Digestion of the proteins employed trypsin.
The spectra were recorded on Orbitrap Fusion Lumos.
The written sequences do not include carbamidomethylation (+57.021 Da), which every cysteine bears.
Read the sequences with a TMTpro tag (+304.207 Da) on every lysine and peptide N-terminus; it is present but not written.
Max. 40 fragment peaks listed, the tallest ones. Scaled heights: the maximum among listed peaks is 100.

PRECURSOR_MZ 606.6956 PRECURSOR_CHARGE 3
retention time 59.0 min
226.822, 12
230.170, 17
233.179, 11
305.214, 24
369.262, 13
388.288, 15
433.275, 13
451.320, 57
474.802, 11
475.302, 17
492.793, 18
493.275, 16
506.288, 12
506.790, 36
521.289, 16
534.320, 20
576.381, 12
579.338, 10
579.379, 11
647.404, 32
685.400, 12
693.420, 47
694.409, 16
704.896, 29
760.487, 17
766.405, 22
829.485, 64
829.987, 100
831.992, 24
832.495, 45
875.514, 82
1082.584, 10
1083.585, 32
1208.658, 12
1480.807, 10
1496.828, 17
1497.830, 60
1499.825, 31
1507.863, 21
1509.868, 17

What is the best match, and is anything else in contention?
QTLIDHLNQK
How sure: confident
Also possible: nothing close

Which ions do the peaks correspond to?
* 875.514 = b5
* 451.320 = y1
* 693.420 = y3
* 506.790 = b6 2+
* 647.404 = b3
* 305.214 = tag ion
* 534.320 = b2
* 760.487 = b4
* 521.289 = y6-NH3 2+
* 433.275 = b1
* 579.379 = y2

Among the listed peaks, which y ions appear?
y1, y2 and y3.